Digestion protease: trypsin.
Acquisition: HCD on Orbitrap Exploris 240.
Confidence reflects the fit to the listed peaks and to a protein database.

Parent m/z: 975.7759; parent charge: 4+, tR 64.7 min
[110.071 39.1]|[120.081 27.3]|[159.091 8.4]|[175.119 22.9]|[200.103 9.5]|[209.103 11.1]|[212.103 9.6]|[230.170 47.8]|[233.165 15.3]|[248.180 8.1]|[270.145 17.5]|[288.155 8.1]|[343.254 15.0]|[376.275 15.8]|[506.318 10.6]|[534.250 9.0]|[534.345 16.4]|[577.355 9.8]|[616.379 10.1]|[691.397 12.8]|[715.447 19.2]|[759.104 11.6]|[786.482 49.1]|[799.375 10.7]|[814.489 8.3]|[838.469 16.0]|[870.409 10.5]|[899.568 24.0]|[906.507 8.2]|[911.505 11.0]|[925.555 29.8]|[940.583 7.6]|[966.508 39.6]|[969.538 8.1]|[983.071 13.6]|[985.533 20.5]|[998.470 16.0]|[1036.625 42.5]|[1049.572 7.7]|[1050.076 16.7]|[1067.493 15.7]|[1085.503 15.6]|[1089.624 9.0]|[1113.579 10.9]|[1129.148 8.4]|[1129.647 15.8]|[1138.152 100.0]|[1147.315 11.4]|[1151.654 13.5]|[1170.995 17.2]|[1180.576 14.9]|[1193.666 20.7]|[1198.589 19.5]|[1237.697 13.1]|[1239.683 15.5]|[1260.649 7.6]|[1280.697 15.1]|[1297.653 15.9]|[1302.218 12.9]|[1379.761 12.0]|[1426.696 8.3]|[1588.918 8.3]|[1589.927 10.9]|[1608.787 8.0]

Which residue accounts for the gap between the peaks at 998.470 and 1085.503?
A residue mass of 87.032, that of serine (S), matches the observed gap of 87.033.

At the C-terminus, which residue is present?
Arginine [R].

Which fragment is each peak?
175.119: y(1) +R; 616.379: y(5); 715.447: y(6) +V; 786.482: y(7) +A; 899.568: y(8) +L; 1036.625: y(9) +H; 1151.654: y(10) +D; 1280.697: y(11) +E; 1379.761: y(12) +V; 925.555: y(14)²⁺ +K(tmt)L; 983.071: y(15)²⁺ +D; 1089.624: y(17)²⁺ +NV; 1138.152: y(18)²⁺ +P; 759.104: y(18)³⁺; 1237.697: y(20)²⁺ +AQ; 1302.218: y(21)²⁺ +E; 288.155: b(3) +SSL; 799.375: b(8); 870.409: b(9) +A; 998.470: b(10) +Q; 1085.503: b(11) +S; 1198.589: b(12) +L; 1297.653: b(13) +V; 1426.696: b(14) +E; 1129.148: y(18)-H2O²⁺; 1129.647: y(18)-NH3²⁺; 1193.666: y(19)-NH3²⁺; 270.145: b(3)-H2O; 1067.493: b(11)-H2O; 534.250: b(11)-H2O²⁺; 1180.576: b(12)-H2O; 200.103: internal AQ; 209.103: internal AH; 212.103: internal PN; 110.071: imm(H); 230.170: intact tag

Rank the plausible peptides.
1) SSLATMAHAQSLVEAQPNVDK(tmt)LVEDHLAVQSLIR | near certain, 99%